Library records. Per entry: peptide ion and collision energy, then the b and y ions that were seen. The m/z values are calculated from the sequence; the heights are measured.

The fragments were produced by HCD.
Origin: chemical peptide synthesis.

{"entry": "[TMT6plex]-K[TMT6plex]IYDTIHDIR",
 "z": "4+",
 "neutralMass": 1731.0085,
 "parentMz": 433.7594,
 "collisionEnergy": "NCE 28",
 "mz_array": [175.1190,270.6481,288.2030,294.2177,327.1901,350.7597,377.7140,403.2299,432.2914,443.9359,482.2782,489.8049,519.9729,540.3287,596.8707,653.3729],
 "intensity_array": [6,85,65,2,5,9,19,32,10,9,37,100,2,88,36,2],
 "annotation": ["y1","y4 2+","y2","b1 2+","y5 2+","b2 2+","y6 2+","y3","b3 2+","b7 3+","b8 3+","b4 2+","b9 3+","b5 2+","b6 2+","y5"]}

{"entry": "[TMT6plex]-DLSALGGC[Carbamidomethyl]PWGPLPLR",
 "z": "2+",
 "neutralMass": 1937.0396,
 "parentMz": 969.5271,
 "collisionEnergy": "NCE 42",
 "mz_array": [175.1190,288.2030,345.1971,385.2558,458.2812,498.3398,545.3132,595.3926,616.3503,652.4141,729.4344,786.4559,838.4934,843.4774,935.5461,1003.5080,1095.5768,1152.5983,1209.6198,1322.7037,1393.7408,1480.7729,1593.8571],
 "intensity_array": [29,2,100,18,26,2,43,7,36,11,18,9,3,12,12,14,2,3,9,4,3,3,5],
 "annotation": ["y1","y2","b1","y3","b2","y4","b3","y5","b4","y6","b5","b6","y7","b7","y8","b8","y9","y10","y11","y12","y13","y14","y15"]}

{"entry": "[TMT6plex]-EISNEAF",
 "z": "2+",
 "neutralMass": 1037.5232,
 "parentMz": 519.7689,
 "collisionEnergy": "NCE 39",
 "mz_array": [166.0863,237.1234,359.2128,472.2969,559.3289,673.3718,802.4144,873.4515],
 "intensity_array": [72,13,45,44,32,100,95,10],
 "annotation": ["y1","y2","b1","b2","b3","b4","b5","b6"]}

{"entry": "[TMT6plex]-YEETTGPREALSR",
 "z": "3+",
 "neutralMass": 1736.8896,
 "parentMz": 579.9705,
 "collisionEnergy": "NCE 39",
 "mz_array": [175.1190,262.1510,375.2350,393.2336,414.7379,443.2487,446.2722,493.7725,522.2761,544.2964,575.3148,582.2983,608.8177,646.8196,651.3187,673.3389,682.3382,738.8802,752.3664,782.3962,853.4141,910.4355,1292.6320,1363.6691],
 "intensity_array": [100,16,13,30,8,12,41,7,57,37,39,9,19,10,56,13,22,12,21,28,9,8,1,1],
 "annotation": ["y1","y2","y3","b1","y7 2+","y8 2+","y4","y9 2+","b2","y10 2+","y5","b8 2+","y11 2+","b9 2+","b3","y12 2+","b10 2+","b11 2+","b4","b12 2+","b5","b6","b9","b10"]}

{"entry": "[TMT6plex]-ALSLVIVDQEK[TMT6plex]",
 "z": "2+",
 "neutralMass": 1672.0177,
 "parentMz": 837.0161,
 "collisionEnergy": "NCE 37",
 "mz_array": [301.2073,376.2757,414.2914,501.3234,505.3183,614.4075,633.3769,713.4759,748.4039,826.5599,847.4723,925.6284,960.5563,1040.6553,1059.6248,1168.7139,1172.7089,1259.7408,1297.7565,1372.8250],
 "intensity_array": [67,56,52,65,21,77,81,100,44,57,46,23,50,38,30,5,13,23,6,14],
 "annotation": ["b1","y1","b2","b3","y2","b4","y3","b5","y4","b6","y5","b7","y6","b8","y7","b9","y8","y9","b10","y10"]}

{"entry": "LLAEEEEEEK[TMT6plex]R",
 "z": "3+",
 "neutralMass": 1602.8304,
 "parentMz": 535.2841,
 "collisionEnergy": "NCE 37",
 "mz_array": [175.1190,227.1754,266.6920,298.2125,331.2133,395.7346,460.2560,524.7772,532.3768,589.2985,653.8198,689.3384,745.8804],
 "intensity_array": [13,12,7,1,4,5,7,7,2,15,19,100,23],
 "annotation": ["y1","b2","y2 2+","b3","y3 2+","y4 2+","y5 2+","y6 2+","y2","y7 2+","y8 2+","y9 2+","y10 2+"]}

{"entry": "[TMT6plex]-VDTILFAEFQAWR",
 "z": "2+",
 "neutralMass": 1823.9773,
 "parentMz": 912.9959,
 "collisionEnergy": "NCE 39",
 "mz_array": [175.1190,329.2386,361.1983,432.2354,444.2656,545.3132,560.2939,658.3973,707.3624,771.4814,836.4050,907.4421,918.5498,989.5869,1054.5105,1118.6295,1167.5946,1265.6979,1280.6786,1381.7263,1393.7565,1464.7936,1496.7533,1650.8729],
 "intensity_array": [56,33,12,12,100,67,10,65,46,89,10,22,40,25,36,35,41,11,20,66,5,3,35,10],
 "annotation": ["y1","b1","y2","y3","b2","b3","y4","b4","y5","b5","y6","y7","b6","b7","y8","b8","y9","b9","y10","y11","b10","b11","y12","b12"]}